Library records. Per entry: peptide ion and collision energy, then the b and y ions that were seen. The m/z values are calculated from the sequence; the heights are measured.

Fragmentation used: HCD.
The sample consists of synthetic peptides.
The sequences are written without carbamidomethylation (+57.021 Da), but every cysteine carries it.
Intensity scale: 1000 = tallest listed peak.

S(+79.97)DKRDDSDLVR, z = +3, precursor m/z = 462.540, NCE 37
{175.119, 1000} (y_1); {194.139, 50} (y_3++); {274.187, 770} (y_2); {387.271, 980} (y_3)
{488.246, 370} (y_8++); {502.298, 580} (y_4); {552.294, 180} (y_9++); {589.330, 540} (y_5)
{704.357, 140} (y_6); {819.384, 90} (y_7)

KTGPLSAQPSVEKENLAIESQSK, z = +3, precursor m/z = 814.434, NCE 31
{147.113, 265} (y_1); {230.150, 206} (b_2); {234.145, 500} (y_2); {287.171, 88} (b_3)
{362.203, 147} (y_3); {392.222, 88} (b_8++); {449.235, 647} (y_4); {484.264, 59} (b_10++)
{497.308, 118} (b_5); {578.278, 559} (y_5); {584.340, 147} (b_6); {623.836, 265} (y_11++)
{655.377, 294} (b_7); {688.357, 88} (y_12++); {691.362, 588} (y_6); {726.888, 235} (b_14++)
{737.891, 29} (y_13++); {762.399, 912} (y_7); {783.436, 1000} (b_8); {783.910, 176} (b_15++)
{829.933, 500} (y_15++); {840.452, 147} (b_16++); {875.483, 294} (y_8); {875.970, 206} (b_17++)
{929.481, 88} (y_17++); {932.512, 88} (b_18++); {967.521, 265} (b_10); {972.997, 206} (y_18++)
{989.526, 470} (y_9); {997.034, 59} (b_19++); {1029.539, 59} (y_19++); {1040.550, 59} (b_20++)
{1066.589, 265} (b_11); {1078.066, 147} (y_20++); {1104.579, 29} (b_21++); {1106.576, 294} (y_21++)
{1118.569, 559} (y_10); {1148.095, 118} (b_22++); {1195.632, 382} (b_12); {1246.664, 235} (y_11)
{1323.727, 59} (b_13); {1375.706, 206} (y_12); {1452.769, 29} (b_14); {1658.859, 265} (y_15)

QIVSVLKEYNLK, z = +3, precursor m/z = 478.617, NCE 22
{147.113, 22} (y_1); {242.150, 33} (b_2); {397.724, 54} (y_6++); {454.266, 141} (y_7++)
{503.800, 130} (y_8++); {537.303, 33} (y_4); {547.316, 1000} (y_9++); {596.850, 696} (y_10++)
{644.369, 22} (b_11++); {653.392, 54} (y_11++); {666.346, 65} (y_5); {794.441, 33} (y_6)
{907.525, 11} (y_7)

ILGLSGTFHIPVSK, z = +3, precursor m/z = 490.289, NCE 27
{147.113, 30} (y_1); {227.175, 170} (b_2); {234.145, 110} (y_2); {284.197, 50} (b_3)
{340.708, 10} (y_6++); {414.242, 10} (y_7++); {430.266, 310} (y_4); {464.766, 10} (y_8++)
{493.277, 50} (y_9++); {536.793, 300} (y_10++); {543.350, 60} (y_5); {593.335, 70} (y_11++)
{621.846, 1000} (y_12++); {678.388, 320} (y_13++); {680.409, 60} (y_6); {827.477, 50} (y_7)
{926.509, 50} (b_9); {928.525, 20} (y_8); {985.547, 50} (y_9); {1072.579, 90} (y_10)

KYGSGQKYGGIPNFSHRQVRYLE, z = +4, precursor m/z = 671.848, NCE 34
{148.060, 30} (y_1); {292.166, 60} (b_2); {349.187, 20} (b_3); {436.219, 10} (b_4)
{456.732, 30} (b_8++); {482.272, 20} (y_7++); {493.241, 30} (b_5); {513.754, 10} (b_10++)
{515.936, 60} (y_12+++); {550.802, 30} (y_8++); {580.309, 30} (y_4); {594.318, 30} (y_9++)
{621.299, 170} (b_6); {667.852, 130} (y_10++); {679.377, 20} (y_5); {688.697, 40} (y_17+++)
{724.873, 110} (y_11++); {749.394, 130} (b_7); {750.391, 50} (y_19+++); {773.400, 1000} (y_12++)
{779.401, 30} (y_20+++); {798.409, 150} (y_21+++); {807.436, 40} (y_6); {829.942, 50} (y_13++)
{852.763, 200} (y_22+++); {858.452, 170} (y_14++); {886.963, 920} (y_15++); {968.495, 640} (y_16++)
{969.479, 330} (b_9); {1026.500, 20} (b_10); {1032.542, 110} (y_17++); {1096.572, 10} (y_18++)
{1125.082, 10} (y_19++); {1139.584, 10} (b_11)

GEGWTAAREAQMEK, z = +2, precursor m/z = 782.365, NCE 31
{147.113, 680} (y_1); {187.071, 280} (b_2); {244.093, 110} (b_3); {276.155, 450} (y_2)
{407.196, 570} (y_3); {430.172, 150} (b_4); {515.241, 60} (b_10++); {531.220, 90} (b_5)
{535.254, 130} (y_4); {567.782, 220} (y_10++); {579.270, 170} (b_11++); {606.292, 130} (y_5)
{644.791, 150} (b_12++); {660.822, 220} (y_11++); {689.333, 1000} (y_12++); {709.312, 80} (b_13++)
{735.334, 120} (y_6); {753.854, 100} (y_13++); {829.395, 200} (b_8); {891.435, 140} (y_7)
{958.438, 200} (b_9); {962.472, 340} (y_8); {1029.475, 400} (b_10); {1033.510, 560} (y_9)
{1134.557, 890} (y_10); {1157.533, 760} (b_11); {1288.574, 540} (b_12); {1377.658, 90} (y_12)
{1417.616, 650} (b_13)

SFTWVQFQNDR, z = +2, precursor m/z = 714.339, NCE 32
{175.119, 170} (y_1); {235.108, 250} (b_2); {290.146, 70} (y_2); {336.155, 230} (b_3)
{404.189, 120} (y_3); {522.235, 30} (b_4); {532.247, 170} (y_4); {621.303, 20} (b_5)
{679.316, 490} (y_5); {807.374, 1000} (y_6); {906.443, 910} (y_7); {1092.522, 410} (y_8)
{1193.570, 270} (y_9)

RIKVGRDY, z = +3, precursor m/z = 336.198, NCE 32
{182.081, 60} (y_1); {199.647, 20} (b_3++); {249.182, 130} (b_4++); {270.192, 290} (b_2)
{297.108, 50} (y_2); {305.153, 20} (y_5++); {355.743, 20} (b_6++); {369.201, 10} (y_6++)
{398.287, 500} (b_3); {413.256, 60} (b_7++); {453.209, 30} (y_3); {510.231, 1000} (y_4)
{609.299, 350} (y_5); {737.394, 30} (y_6)

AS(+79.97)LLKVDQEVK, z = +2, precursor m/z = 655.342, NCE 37
{147.113, 590} (y_1); {246.181, 560} (y_2); {375.224, 70} (y_3); {423.240, 160} (y_7++)
{479.782, 80} (y_8++); {503.282, 330} (y_4); {582.289, 40} (b_10++); {618.309, 420} (y_5)
{717.378, 1000} (y_6); {845.473, 940} (y_7); {958.557, 400} (y_8)

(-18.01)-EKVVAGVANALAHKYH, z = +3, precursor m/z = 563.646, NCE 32
{156.077, 670} (y_1); {240.134, 830} (b_2); {292.651, 70} (y_4++); {319.140, 260} (y_2)
{328.169, 70} (y_5++); {339.203, 1000} (b_3); {384.711, 50} (y_6++); {420.230, 50} (y_7++)
{425.743, 30} (b_9++); {438.271, 310} (b_4); {447.235, 170} (y_3); {461.261, 80} (b_10++)
{477.251, 140} (y_8++); {509.308, 130} (b_5); {512.770, 290} (y_9++); {562.304, 110} (y_10++)
{566.330, 90} (b_6); {584.294, 290} (y_4); {590.815, 600} (y_11++); {626.333, 880} (y_12++)
{655.331, 420} (y_5); {665.398, 90} (b_7); {675.867, 480} (y_13++); {725.402, 150} (y_14++)
{736.435, 60} (b_8); {768.415, 220} (y_6); {839.452, 140} (y_7); {850.478, 90} (b_9)
{921.515, 90} (b_10); {953.495, 180} (y_8); {1024.532, 200} (y_9); {1180.622, 30} (y_11)
{1251.659, 40} (y_12)

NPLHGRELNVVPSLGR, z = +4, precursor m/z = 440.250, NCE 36
{175.119, 130} (y_1); {212.103, 50} (b_2); {232.140, 50} (y_2); {265.158, 100} (y_5++)
{325.187, 80} (b_3); {345.224, 50} (y_3); {402.709, 60} (b_7++); {432.257, 170} (y_4)
{459.251, 190} (b_8++); {462.246, 20} (b_4); {516.273, 490} (b_9++); {529.309, 1000} (y_5)
{542.311, 20} (y_10++); {565.807, 30} (b_10++); {917.495, 50} (b_8); {1031.538, 130} (b_9)